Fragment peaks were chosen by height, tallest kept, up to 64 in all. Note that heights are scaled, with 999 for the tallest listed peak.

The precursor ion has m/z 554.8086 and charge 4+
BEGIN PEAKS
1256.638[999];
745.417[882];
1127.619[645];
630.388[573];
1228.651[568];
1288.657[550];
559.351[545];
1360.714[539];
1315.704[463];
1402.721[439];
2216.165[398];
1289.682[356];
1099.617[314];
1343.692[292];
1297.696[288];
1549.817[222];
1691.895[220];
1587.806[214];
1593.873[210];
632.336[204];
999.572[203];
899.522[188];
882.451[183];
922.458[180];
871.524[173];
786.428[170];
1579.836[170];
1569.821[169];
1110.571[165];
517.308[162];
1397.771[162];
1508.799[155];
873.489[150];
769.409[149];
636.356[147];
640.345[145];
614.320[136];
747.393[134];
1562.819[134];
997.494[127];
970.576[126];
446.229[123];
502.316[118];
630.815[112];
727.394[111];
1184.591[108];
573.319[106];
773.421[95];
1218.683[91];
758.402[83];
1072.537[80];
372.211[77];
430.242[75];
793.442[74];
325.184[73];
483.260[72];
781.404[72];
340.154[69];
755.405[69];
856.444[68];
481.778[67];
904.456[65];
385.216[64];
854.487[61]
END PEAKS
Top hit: TRRMLQLVEESKDAGIRTL
Probability correct: 90%
PTMs: none; Monoisotopic mass: 2215.2107 Da; Matched intensity: 32%; Bond coverage: 7 of 18; Protein: Synaptosomal-associated protein 25 (Snap25, P60879); Taxon: Mus musculus; Order not shown by the fragments: T1-Q6, V8-E9, E10-S11, G15-L19
Fragment matches:
| m/z | ion |
|---|---|
| 559.351 | y5 |
| 630.388 | y6 |
| 745.417 | y7 |
| 786.428 | b6 |
| 899.522 | b7 |
| 1127.619 | b9 |
| 1343.692 | b11 |
| 1072.537 | y10-NH3 |
| 769.409 | b6-NH3 |
| 385.216 | b6-NH3^2+ |
| 727.394 | b12-H2O^2+ |
| 1569.821 | b13-NH3 |
| 871.524 | a7 |
| 1315.704 | a11 |

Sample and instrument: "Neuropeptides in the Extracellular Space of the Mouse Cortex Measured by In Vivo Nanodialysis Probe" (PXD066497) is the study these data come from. Derived from Mus musculus. Neuropeptides in the extracellular space of mouse primary somatosensory cortex were sampled in vivo with a membrane-free silicon nanodialysis probe and analysed by LC-MS (DDA-PASEF discovery, PRM-PASEF targeted). Somatosensory cortex tissue extracts were analysed by DDA to build a spectral library and to compare peptides with local mRNA expression. Protease treatment was omitted before the peptides were measured. For these measurements the instrument was timsTOF Pro.